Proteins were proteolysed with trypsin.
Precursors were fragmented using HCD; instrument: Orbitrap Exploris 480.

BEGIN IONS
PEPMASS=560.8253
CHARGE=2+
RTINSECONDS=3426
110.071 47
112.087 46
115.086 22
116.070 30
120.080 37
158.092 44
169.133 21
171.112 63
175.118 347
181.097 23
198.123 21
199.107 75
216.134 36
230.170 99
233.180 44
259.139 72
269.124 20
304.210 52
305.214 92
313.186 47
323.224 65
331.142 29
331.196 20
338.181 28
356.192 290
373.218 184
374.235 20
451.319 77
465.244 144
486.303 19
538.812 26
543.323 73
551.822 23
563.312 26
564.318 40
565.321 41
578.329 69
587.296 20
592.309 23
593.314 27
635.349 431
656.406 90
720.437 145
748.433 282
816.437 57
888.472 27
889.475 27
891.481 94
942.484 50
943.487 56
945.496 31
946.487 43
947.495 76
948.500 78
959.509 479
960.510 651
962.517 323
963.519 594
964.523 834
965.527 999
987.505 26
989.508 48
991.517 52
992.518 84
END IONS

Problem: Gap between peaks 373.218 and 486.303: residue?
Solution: Subtraction gives 113.085, which matches the residue mass of leucine or isoleucine (L/I) (113.084).

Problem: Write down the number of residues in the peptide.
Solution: Its length is 7 residues.

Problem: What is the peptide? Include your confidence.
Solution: [TMTpro]-C[Carbamidomethyl]LGIPTR
Estimated confidence: 98%

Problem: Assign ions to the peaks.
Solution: Imm-R-NH3 112.087; y1-NH3 158.092; y1 175.118; y2-NH3 259.139; tag ion 305.214; y3-NH3 356.192; y3 373.218; b1 465.244; y4 486.303; y5 543.323; precursor-H2O^2 551.822; b2 578.329; b3 635.349; y6 656.406; a4 720.437; b4 748.433

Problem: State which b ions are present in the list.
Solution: b1, b2, b3 and b4.

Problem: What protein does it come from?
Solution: Protein-glutamine gamma-glutamyltransferase 5 (TGM5, O43548), residues 291 to 297; it is shared, with other genes numbering 1.